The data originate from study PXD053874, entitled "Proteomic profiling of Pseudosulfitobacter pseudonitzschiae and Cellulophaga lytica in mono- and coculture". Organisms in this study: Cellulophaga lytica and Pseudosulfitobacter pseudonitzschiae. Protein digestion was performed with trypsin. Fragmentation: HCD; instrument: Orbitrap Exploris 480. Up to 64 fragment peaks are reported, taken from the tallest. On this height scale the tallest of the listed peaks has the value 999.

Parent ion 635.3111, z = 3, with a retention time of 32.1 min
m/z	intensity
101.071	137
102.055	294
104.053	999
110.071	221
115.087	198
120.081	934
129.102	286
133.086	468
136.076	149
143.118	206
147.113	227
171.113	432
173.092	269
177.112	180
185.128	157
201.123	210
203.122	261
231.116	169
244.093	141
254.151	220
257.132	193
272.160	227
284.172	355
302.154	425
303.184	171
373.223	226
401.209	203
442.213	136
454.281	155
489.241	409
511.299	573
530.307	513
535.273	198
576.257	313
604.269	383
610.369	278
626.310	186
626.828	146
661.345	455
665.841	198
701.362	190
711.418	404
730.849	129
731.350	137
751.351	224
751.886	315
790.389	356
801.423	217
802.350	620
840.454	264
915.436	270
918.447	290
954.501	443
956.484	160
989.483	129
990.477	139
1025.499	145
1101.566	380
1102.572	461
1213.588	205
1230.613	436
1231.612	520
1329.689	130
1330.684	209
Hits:
#1 HFQYPEIAQEMGIQGR (prob. 0.99)
Monoisotopic mass: 1902.9047 Da
Error: +3.6 ppm
Share of listed intensity explained: 36%
Cleavages seen: 8 of 15
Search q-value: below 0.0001
Protein's organism: Cellulophaga lytica
Observed mass: 1902.911 Da
Peak labels:
imm(Q)	101.071
imm(E)	102.055
imm(M)	104.053
imm(H)	110.071
imm(F)	120.081
imm(Y)	136.076
y5	530.307
b4	576.257
y6	661.345
y7	790.389
b6	802.350
b7	915.436
y8	918.447
y9	989.483
y10	1102.572
y11	1231.612
Probably mixed in: IGMVTAVEFNETVGGIHK (3+, m/z 634.67): y1 147.113, b2 171.113, y2 284.172, b3 302.154, y4 454.281, y5 511.299, y6 610.369, y7 711.418, b8 801.423, y8 840.454, y9 954.501, y10 1101.566, y11 1230.613